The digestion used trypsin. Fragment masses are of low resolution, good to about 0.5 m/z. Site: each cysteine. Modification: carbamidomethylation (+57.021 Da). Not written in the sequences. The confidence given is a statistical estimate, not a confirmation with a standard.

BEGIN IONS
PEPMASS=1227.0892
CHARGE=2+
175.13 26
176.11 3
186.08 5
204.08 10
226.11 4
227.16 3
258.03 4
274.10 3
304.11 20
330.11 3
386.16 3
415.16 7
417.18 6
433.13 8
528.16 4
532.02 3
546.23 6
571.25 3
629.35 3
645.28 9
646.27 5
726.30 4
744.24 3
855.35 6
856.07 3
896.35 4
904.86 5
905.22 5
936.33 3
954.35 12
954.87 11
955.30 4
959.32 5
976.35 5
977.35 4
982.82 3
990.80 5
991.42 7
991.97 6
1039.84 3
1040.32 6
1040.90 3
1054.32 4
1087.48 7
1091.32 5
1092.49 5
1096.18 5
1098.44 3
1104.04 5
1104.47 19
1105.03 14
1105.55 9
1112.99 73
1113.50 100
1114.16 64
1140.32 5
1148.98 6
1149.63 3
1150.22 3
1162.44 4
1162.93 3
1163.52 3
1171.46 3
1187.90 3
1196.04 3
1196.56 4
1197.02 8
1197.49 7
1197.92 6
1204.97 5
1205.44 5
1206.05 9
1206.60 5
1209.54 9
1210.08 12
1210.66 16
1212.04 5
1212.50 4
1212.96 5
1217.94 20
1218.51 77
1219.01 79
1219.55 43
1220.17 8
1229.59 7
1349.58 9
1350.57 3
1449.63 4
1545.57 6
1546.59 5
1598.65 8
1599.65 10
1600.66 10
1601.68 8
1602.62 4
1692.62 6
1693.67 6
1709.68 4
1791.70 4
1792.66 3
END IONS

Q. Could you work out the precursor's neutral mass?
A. Using (m/z − 1.00728) × 2, the mass is 2452.164 Da.

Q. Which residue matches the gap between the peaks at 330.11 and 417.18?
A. The match is serine (S): gap 87.07, residue mass 87.03.

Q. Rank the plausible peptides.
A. LDTSEVVFNSKEQGSWGREER (prob. 99%)

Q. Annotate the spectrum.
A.
* 175.13 = y1+
* 304.11 = y2+
* 433.13 = y3+
* 646.27 = y5+
* 976.35 = y8+
* 1104.47 = y9+
* 1709.68 = y14+
* 855.35 = y14++
* 954.35 = y16++
* 1113.50 = y19++
* 330.11 = b3+
* 417.18 = b4+
* 546.23 = b5+
* 645.28 = b6+
* 744.24 = b7+
* 1092.49 = b10+
* 1349.58 = b12+
* 415.16 = y3-H2O+
* 571.25 = y4-H2O+
* 629.35 = y5-NH3+
* 959.32 = y8-NH3+
* 1087.48 = y9-NH3+
* 1545.57 = y13-NH3+
* 528.16 = b5-H2O+
* 726.30 = b7-H2O+
* 1218.51 = parent-H2O++
* 1219.01 = parent-NH3++
* 977.35 = y8+ isotope
* 1350.57 = b12+ isotope
* 1546.59 = y13-NH3+ isotope

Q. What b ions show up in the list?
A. b3, b4, b5, b6, b7, b10 and b12.

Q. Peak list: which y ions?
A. y1, y2, y3, y5, y8, y9, y14, y16 and y19.

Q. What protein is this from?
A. Galectin-7 (LGALS7, P47929), residues 55 to 75.